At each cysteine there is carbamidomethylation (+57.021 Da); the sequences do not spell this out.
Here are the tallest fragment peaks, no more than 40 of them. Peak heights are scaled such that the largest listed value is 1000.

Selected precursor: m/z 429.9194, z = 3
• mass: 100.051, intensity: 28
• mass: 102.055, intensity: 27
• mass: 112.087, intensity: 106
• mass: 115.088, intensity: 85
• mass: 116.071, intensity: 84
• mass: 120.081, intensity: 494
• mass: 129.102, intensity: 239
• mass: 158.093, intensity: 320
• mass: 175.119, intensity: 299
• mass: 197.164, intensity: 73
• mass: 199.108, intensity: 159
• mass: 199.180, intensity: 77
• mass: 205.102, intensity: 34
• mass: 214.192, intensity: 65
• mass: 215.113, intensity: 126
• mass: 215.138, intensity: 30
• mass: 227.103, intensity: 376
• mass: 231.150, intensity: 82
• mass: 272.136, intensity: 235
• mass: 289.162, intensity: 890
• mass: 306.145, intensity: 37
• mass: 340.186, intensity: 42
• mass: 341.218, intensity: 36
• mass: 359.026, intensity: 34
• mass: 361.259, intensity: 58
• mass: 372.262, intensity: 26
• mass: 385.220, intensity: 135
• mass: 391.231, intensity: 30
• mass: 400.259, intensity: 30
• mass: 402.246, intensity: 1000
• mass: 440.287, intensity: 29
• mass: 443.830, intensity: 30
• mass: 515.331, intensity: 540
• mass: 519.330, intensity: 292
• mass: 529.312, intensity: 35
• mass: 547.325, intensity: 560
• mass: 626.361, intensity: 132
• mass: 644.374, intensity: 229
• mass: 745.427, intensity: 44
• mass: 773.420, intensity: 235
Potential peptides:
1. KITGFPEILGGR | firm
Error: +1.3 ppm
Bond coverage: 7 of 11
From protein: Bifunctional purine biosynthesis protein PurH (purH, A0A0B7GX43)
Location: 50-61
Measured neutral mass: 1286.736 Da
Ions assigned:
m/z 175.119: y1 +R
m/z 289.162: y3 +GG
m/z 402.246: y4 +L
m/z 515.331: y5 +I
m/z 400.259: b4
m/z 547.325: b5 +F
m/z 644.374: b6 +P
m/z 773.420: b7 +E
m/z 158.093: y1-NH3
m/z 215.113: y2-NH3
m/z 272.136: y3-NH3
m/z 385.220: y4-NH3
m/z 529.312: b5-H2O
m/z 626.361: b6-H2O
m/z 214.192: a2
m/z 372.262: a4
m/z 519.330: a5
m/z 745.427: a7
m/z 199.108: internal PE-CO
m/z 215.138: internal IT
m/z 227.103: internal PE
m/z 306.145: internal TGF
m/z 340.186: internal PEI
m/z 341.218: internal ILGG
m/z 102.055: E immonium
m/z 112.087: R-NH3 immonium
m/z 120.081: F immonium

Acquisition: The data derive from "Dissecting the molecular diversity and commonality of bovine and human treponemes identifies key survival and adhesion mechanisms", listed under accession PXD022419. Experimental condition: material: cell pellet. Digestion was done with trypsin. The spectra were recorded on Q Exactive.